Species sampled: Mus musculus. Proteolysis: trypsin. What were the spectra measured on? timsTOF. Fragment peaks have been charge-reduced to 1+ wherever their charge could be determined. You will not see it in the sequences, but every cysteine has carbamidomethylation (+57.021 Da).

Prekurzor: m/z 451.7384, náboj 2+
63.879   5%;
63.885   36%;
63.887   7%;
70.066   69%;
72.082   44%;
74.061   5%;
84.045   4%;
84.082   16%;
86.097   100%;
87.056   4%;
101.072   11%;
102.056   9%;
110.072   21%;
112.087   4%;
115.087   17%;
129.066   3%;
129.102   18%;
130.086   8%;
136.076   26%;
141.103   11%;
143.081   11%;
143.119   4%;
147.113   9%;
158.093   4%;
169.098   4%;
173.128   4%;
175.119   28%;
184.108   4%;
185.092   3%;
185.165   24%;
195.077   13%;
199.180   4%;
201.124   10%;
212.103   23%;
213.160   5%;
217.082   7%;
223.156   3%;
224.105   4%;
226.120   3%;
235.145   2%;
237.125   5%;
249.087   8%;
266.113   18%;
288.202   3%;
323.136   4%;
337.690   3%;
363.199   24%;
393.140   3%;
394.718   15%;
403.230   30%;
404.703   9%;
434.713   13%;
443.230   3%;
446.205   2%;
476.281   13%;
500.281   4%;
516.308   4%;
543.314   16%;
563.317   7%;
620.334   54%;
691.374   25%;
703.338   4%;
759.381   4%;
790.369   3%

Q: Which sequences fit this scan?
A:
1) NPAGSITSR, probability 99%

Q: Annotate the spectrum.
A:
175.119: y1
363.199: y3
476.281: y4
563.317: y5
620.334: y6
691.374: y7
394.718: y8(2+)
212.103: b2
158.093: y1-17
195.077: b2-17
266.113: b3-17
323.136: b4-17
87.056: a1
184.108: a2
443.230: prec-17(2+)
101.072: int. AG-28
129.066: int. AG
141.103: int. PA-28
169.098: int. PA
173.128: int. SI-28
201.124: int. SI
226.120: int. PAG
70.066: Imm-P
74.061: Imm-T
86.097: Imm-L/I
112.087: Imm-R-17

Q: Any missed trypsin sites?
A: Zero missed sites.

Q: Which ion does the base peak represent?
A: The signal at m/z 86.097 is annotated Imm-L/I: the immonium ion of leucine or isoleucine.